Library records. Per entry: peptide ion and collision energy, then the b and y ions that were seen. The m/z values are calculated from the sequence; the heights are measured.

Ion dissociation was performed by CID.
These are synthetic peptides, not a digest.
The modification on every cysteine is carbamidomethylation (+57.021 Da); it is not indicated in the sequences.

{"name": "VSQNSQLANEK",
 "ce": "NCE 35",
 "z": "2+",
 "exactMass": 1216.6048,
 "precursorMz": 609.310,
 "mass_to_charge": [187.108,276.155,315.166,390.198,429.209,461.235,516.241,559.775,574.320,644.300,702.378,757.384,789.410,828.421,903.453,942.464,1031.512,1071.506,1118.544],
 "y": [3,15,3,71,15,71,100,64,57,15,28,18,49,28,69,13,13,10,5],
 "annotation": ["b2","y2","b3","y3","b4","y4","b5","y10^2","y5","b6","y6","b7","y7","b8","y8","b9","y9","b10","y10"]}

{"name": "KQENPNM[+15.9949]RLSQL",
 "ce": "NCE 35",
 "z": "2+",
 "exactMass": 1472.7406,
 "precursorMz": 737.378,
 "mass_to_charge": [257.161,260.160,347.193,386.203,460.277,487.758,500.246,507.743,544.779,564.285,597.299,607.801,609.301,616.378,671.830,673.330,711.342,763.413,858.377,877.456,974.509,1014.479,1088.552,1127.563,1214.595,1217.594,1345.653],
 "y": [7,7,4,24,4,13,9,4,5,15,5,25,4,28,89,36,15,9,4,7,100,4,72,11,10,52,18],
 "annotation": ["b2","y2","y3","b3","y4","y8^2","b4","b8^2","y9^2","b9^2","b5","b10^2","y10^2","y5","b11^2","y11^2","b6","y6","b7","y7","y8","b8","y9","b9","b10","y10","y11"]}

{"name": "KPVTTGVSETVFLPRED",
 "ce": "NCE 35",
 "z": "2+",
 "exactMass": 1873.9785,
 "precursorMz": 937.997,
 "mass_to_charge": [325.223,385.724,419.188,426.271,516.241,527.319,553.280,584.340,629.325,674.841,683.409,725.365,770.441,775.888,776.394,806.956,825.423,871.478,873.949,875.462,899.483,976.510,1000.531,1099.599,1105.552,1192.584,1246.668,1291.653,1348.674,1359.752,1449.722,1456.805,1550.770,1649.838,1746.891],
 "y": [8,3,3,8,88,13,1,5,51,8,32,1,13,4,57,18,3,82,19,26,29,48,9,27,17,100,39,21,57,82,35,3,81,22,16],
 "annotation": ["b3","b8^2","y3","b4","y4","b5","y9^2","b6","y5","y12^2","b7","y13^2","b8","y14^2","y6","b15^2","y15^2","b16^2","y16^2","y7","b9","y8","b10","b11","y9","y10","b12","y11","y12","b13","y13","b14","y14","y15","y16"]}

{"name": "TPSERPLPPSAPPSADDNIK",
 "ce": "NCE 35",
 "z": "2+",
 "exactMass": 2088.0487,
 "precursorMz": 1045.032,
 "mass_to_charge": [374.240,489.267,571.283,604.294,654.825,675.331,762.363,781.420,800.902,837.944,858.415,859.416,878.473,902.465,915.437,945.981,956.468,971.979,994.508,1027.505,1062.558,1114.537,1133.595,1211.590,1230.648,1308.643,1414.733,1485.770,1518.780,1600.797,1715.823,1829.866],
 "y": [9,17,9,3,3,4,4,57,3,17,3,10,4,13,13,58,94,38,9,41,10,6,100,7,10,58,4,7,12,28,20,3],
 "annotation": ["y3","y4","b5","y5","y13^2","y6","y7","b7","b16^2","y16^2","b17^2","y8","b8","y17^2","b18^2","y18^2","y9","b19^2","y19^2","y10","b10","y11","b11","y12","b12","y13","b14","b15","y15","b16","b17","b18"]}

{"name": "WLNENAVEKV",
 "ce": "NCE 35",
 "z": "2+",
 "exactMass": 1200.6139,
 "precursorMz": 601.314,
 "mass_to_charge": [246.181,273.168,300.171,375.224,414.214,474.292,508.275,542.775,543.256,545.329,657.299,659.372,728.336,788.415,827.405,902.458,956.447,1015.542,1084.542],
 "y": [13,3,21,14,6,10,1,15,9,12,3,11,7,13,13,100,20,8,2],
 "annotation": ["y2","y5^2","b2","y3","b3","y4","y9^2","b9^2","b4","y5","b5","y6","b6","y7","b7","y8","b8","y9","b9"]}

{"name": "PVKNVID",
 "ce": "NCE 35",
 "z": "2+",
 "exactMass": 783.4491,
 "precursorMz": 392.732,
 "mass_to_charge": [134.045,197.128,247.129,325.223,326.213,344.205,346.197,439.266,538.335,588.335,651.419,687.404],
 "y": [10,15,10,8,100,2,2,2,20,32,15,8],
 "annotation": ["y1","b2","y2","b3","b6^2","y6^2","y3","b4","b5","y5","b6","y6"]}

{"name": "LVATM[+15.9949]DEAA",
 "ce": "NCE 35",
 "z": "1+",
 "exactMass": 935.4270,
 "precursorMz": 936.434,
 "mass_to_charge": [532.280,552.197,647.307,653.245,724.282,776.349,823.350,847.387],
 "y": [8,6,16,24,27,38,1,100],
 "annotation": ["b5","y5","b6","y6","y7","b7","y8","b8"]}